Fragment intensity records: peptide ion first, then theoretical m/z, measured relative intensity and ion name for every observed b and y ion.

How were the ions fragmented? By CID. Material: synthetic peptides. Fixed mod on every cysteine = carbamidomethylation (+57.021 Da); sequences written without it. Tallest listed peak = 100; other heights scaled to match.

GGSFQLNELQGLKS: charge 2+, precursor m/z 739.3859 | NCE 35
234.145/23 "y2"
347.229/2 "y3"
349.151/2 "b4"
404.250/22 "y4"
477.209/6 "b5"
532.309/15 "y5"
565.314/3 "y10^2"
590.293/13 "b6"
638.848/10 "y11^2"
645.393/16 "y6"
682.364/2 "y12^2"
686.865/20 "b13^2"
704.336/6 "b7"
710.875/15 "y13^2"
774.436/15 "y7"
833.379/6 "b8"
888.479/47 "y8"
946.463/12 "b9"
1001.563/40 "y9"
1074.521/23 "b10"
1129.621/14 "y10"
1131.543/7 "b11"
1244.627/100 "b12"

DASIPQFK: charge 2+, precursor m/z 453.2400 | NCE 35
147.113/1 "y1"
187.071/19 "b2"
274.103/11 "b3"
294.181/2 "y2"
360.208/4 "y6^2"
387.187/23 "b4"
422.240/2 "y3"
519.293/100 "y4"
612.299/2 "b6"
632.377/14 "y5"
719.409/53 "y6"
759.367/3 "b7"

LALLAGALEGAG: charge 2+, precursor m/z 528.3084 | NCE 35
185.128/3 "b2"
204.098/8 "y3"
298.213/18 "b3"
333.140/21 "y4"
411.297/54 "b4"
446.225/85 "y5"
482.334/82 "b5"
517.262/18 "y6"
539.355/15 "b6"
574.283/56 "y7"
610.392/100 "b7"
645.320/49 "y8"
723.476/36 "b8"
758.404/18 "y9"
852.519/31 "b9"
909.540/26 "b10"

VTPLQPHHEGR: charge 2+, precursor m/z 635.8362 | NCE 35
232.140/4 "y2"
361.183/2 "y3"
430.710/1 "y7^2"
487.252/1 "y8^2"
498.242/4 "y4"
535.778/100 "y9^2"
539.319/4 "b5"
586.302/6 "y10^2"
732.354/33 "y6"
773.430/1 "b7"
860.412/3 "y7"
1039.532/3 "b9"
1070.549/6 "y9"

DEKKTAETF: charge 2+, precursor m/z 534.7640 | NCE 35
166.086/6 "y1"
245.077/8 "b2"
267.134/17 "y2"
301.661/3 "b5^2"
337.179/2 "b6^2"
373.172/2 "b3"
396.177/6 "y3"
401.701/2 "b7^2"
412.729/49 "y7^2"
452.225/24 "b8^2"
467.214/6 "y4"
477.251/100 "y8^2"
501.267/8 "b4"
568.261/5 "y5"
602.314/5 "b5"
673.352/5 "b6"
696.356/25 "y6"
802.394/24 "b7"
824.451/21 "y7"
903.442/3 "b8"

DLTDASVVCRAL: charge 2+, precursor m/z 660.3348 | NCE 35
203.139/4 "y2"
229.118/39 "b2"
330.166/32 "b3"
359.240/21 "y3"
402.723/32 "y7^2"
438.242/2 "y8^2"
445.193/11 "b4"
495.755/5 "y9^2"
516.230/22 "b5"
519.271/61 "y4"
546.279/38 "y10^2"
559.269/48 "b10^2"
594.788/100 "b11^2"
603.262/22 "b6"
618.339/89 "y5"
702.330/27 "b7"
717.408/33 "y6"
801.399/28 "b8"
804.440/76 "y7"
875.477/15 "y8"
961.430/16 "b9"
990.504/29 "y9"
1091.551/59 "y10"
1117.531/20 "b10"
1188.568/6 "b11"

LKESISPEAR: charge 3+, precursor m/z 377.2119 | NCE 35
175.119/3 "y1"
242.186/4 "b2"
246.156/13 "y2"
280.145/71 "y5^2"
286.176/10 "b5^2"
329.692/47 "b6^2"
442.740/3 "b8^2"
444.725/1 "y8^2"
458.261/4 "b4"
472.251/100 "y4"
508.772/4 "y9^2"
559.283/18 "y5"
571.345/22 "b5"
658.377/30 "b6"

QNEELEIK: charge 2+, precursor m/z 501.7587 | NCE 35
147.113/11 "y1"
243.109/20 "b2"
260.197/92 "y2"
372.151/18 "b3"
380.708/4 "y6^2"
389.239/100 "y3"
437.729/3 "y7^2"
614.278/3 "b5"
631.366/38 "y5"
743.321/21 "b6"
760.409/30 "y6"
856.405/4 "b7"
874.452/6 "y7"

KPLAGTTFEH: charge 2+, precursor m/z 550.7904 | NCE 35
156.077/8 "y1"
226.155/14 "b2"
285.119/6 "y2"
339.239/10 "b3"
381.674/2 "y7^2"
408.734/2 "b8^2"
410.276/18 "b4"
432.188/6 "y3"
438.217/4 "y8^2"
467.298/6 "b5"
473.256/8 "b9^2"
486.743/96 "y9^2"
533.235/73 "y4"
568.345/6 "b6"
634.283/8 "y5"
669.393/6 "b7"
691.305/35 "y6"
762.342/59 "y7"
816.461/16 "b8"
875.426/47 "y8"
945.504/100 "b9"
972.479/69 "y9"

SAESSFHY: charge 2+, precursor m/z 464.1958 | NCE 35
159.076/37 "b2"
182.081/7 "y1"
277.124/2 "y4^2"
288.119/20 "b3"
319.140/10 "y2"
320.640/1 "y5^2"
373.659/5 "b7^2"
375.151/10 "b4"
385.161/19 "y6^2"
420.680/5 "y7^2"
553.241/23 "y4"
609.251/2 "b6"
640.273/70 "y5"
746.310/8 "b7"
769.315/100 "y6"
840.352/2 "y7"